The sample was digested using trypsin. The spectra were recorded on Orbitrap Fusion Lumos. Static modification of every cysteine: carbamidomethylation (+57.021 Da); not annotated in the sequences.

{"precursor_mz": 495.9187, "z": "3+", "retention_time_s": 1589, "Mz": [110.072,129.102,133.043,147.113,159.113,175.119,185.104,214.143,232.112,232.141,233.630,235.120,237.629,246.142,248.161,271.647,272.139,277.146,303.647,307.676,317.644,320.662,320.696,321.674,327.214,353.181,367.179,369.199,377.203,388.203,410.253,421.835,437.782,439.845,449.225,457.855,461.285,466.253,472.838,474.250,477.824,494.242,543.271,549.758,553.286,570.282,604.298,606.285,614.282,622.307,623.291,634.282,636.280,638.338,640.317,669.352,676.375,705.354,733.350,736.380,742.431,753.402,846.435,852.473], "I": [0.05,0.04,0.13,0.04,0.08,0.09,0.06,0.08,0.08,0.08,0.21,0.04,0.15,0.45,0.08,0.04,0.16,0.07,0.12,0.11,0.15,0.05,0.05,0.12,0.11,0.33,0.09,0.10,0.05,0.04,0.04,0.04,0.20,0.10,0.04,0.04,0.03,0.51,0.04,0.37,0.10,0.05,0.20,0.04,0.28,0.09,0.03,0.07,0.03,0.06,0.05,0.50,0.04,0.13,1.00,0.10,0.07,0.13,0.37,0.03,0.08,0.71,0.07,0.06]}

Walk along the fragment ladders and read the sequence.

A neutral mass of 1484.734 Da follows from the precursor at m/z 495.9187 with charge 3+.

y ladder (C-terminus first), start = water + proton (19.018):
y1 175.119: +156.101 = R
y2 232.141: +57.022 = G
y3 369.199: +137.058 = H
y4 466.253: +97.054 = P
y5 553.286: +87.033 = S
y6 640.317: +87.031 = S
y7 753.402: +113.085 = L/I
y8 852.473: +99.071 = V
The whole peptide (MH+) lies 633.27 above the last y ion, matching a gap (residues unknown)

Starting from a proton (1.007), the b series reads from the N-terminus:
b? 327.214: +326.207 = a gap (residues unknown)
b? 474.250: +147.036 = M(+15.99)
b? 634.282: +160.032 = C(+57.02)
b? 733.350: +99.068 = V
b? 846.435: +113.085 = L/I

Reading, N- to C-terminus: <326.207>M(+15.99)CVLSSPHGR (unresolved stretches are given as masses). I and L are not distinguished.

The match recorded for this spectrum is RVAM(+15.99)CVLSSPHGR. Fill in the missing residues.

326.207 = RVA (calculated 326.207)
The whole peptide comes to 1484.734 Da, against 1484.734 measured.

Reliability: 0.99
Assignments: imm H (110.072), imm C(cam) (133.043), y1 (175.119), y3++ (185.104), y2 (232.141), y4++ (233.630), internal PH (235.120), b4++ (237.629), y5++ (277.146), b5++ (317.644), y6++ (320.662), b3 (327.214), b6++ (367.179), y3 (369.199), y7++ (377.203), b4-CH4SO (410.253), y4-NH3 (449.225), y4 (466.253), b4 (474.250), y5 (553.286), b5-CH4SO (570.282), a5 (606.285), y6-H2O (622.307), y6-NH3 (623.291), b5 (634.282), y6 (640.317), b6-CH4SO (669.352), a6 (705.354), b6 (733.350), y7-NH3 (736.380), y7 (753.402), b7 (846.435), y8 (852.473)